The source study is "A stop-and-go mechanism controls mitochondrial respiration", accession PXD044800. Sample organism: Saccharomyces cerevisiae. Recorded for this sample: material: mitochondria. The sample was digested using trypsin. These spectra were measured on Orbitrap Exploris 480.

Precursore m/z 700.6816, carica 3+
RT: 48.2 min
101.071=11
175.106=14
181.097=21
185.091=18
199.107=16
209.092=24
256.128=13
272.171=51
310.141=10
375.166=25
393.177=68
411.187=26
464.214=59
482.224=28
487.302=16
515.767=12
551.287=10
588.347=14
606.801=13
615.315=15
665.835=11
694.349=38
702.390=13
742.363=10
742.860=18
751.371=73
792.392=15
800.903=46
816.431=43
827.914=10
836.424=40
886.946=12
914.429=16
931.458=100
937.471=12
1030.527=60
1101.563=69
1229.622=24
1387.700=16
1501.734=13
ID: EPTTAVNGTQAVDNNTSKPR (confidence 99%)
Molecular formula: C85H142N28O34
Calculated monoisotopic mass: 2099.0243 Da
Mass error: -0.6 ppm
Explained intensity: 80%
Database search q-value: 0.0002
Taxon: Saccharomyces cerevisiae
Fragment assignments: y8 = 931.46; y14++ = 751.37; y10 = 1101.56; y9 = 1030.53; y2 = 272.17; y15++ = 800.90; y7 = 816.43; y16++ = 836.42; y13++ = 694.35; b5-H2O = 482.22; b4-H2O = 411.19; y11 = 1229.62; b2-H2O = 209.09; y14-NH3++ = 742.86; y4 = 487.30; a2 = 199.11; y8-NH3 = 914.43; y13 = 1387.70; y11++ = 615.32; y15-NH3++ = 792.39; y5 = 588.35; y11-NH3++ = 606.80; y14 = 1501.73; y6 = 702.39; y9++ = 515.77; y17++ = 886.95; y18++ = 937.47; y12++ = 665.84; imm Q = 101.07; y10++ = 551.29; y14-H2O++ = 742.36; y16-NH3++ = 827.91; b3-H2O = 310.14